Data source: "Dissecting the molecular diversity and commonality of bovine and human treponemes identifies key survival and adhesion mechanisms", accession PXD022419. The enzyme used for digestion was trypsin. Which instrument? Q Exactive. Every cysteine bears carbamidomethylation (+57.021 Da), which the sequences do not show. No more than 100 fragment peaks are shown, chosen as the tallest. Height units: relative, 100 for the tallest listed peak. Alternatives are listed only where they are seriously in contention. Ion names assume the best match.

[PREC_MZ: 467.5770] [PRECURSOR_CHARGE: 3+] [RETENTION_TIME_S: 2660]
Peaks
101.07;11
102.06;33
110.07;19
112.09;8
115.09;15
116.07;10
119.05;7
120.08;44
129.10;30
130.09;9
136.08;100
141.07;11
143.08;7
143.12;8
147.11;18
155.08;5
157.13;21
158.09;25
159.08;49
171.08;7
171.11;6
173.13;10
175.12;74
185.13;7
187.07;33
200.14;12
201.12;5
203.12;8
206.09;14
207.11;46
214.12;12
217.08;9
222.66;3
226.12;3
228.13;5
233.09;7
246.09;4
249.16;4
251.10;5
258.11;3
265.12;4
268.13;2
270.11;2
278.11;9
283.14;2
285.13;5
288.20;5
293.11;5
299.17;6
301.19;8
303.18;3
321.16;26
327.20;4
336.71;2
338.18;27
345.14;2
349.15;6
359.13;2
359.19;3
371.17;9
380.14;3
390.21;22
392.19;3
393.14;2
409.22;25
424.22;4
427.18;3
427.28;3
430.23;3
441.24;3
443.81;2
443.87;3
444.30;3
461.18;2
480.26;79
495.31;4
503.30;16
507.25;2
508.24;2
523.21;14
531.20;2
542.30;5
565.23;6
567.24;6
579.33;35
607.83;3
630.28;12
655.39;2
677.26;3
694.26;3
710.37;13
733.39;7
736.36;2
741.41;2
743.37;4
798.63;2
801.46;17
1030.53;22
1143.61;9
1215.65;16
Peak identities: 175.12 y1+, 288.20 y2+, 444.30 y3+, 222.66 y3++, 336.71 y5++, 801.46 y6+, 1030.53 y8+, 1143.61 y9+, 607.83 y10++, 187.07 b2+, 258.11 b3+, 158.09 y1-NH3+, 427.28 y3-NH3+, 542.30 y4-NH3+, 655.39 y5-NH3+, 507.25 y8-NH3++, 159.08 a2+, 299.17 int AIN, 102.06 imm. E, 112.09 imm. R-NH3
Candidate: DAAINDEIDRLR (99%)
Mods: none; Molecular formula: C57H97N19O22; Calculated mass: 1399.7056 Da; Error: +2.6 ppm; Backbone bonds with an ion: 8 of 11; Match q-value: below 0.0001; From protein: UvrABC system protein B (uvrB, A0AA87NSV6)
Likely also present: TDYNAEMVAAYR [z=3] - 217.08 b2+, 338.18 y2+, 380.14 b3+, 409.22 y3+, 480.26 y4+, 565.23 b5+, 579.33 y5+, 694.26 b6+, 710.37 y6+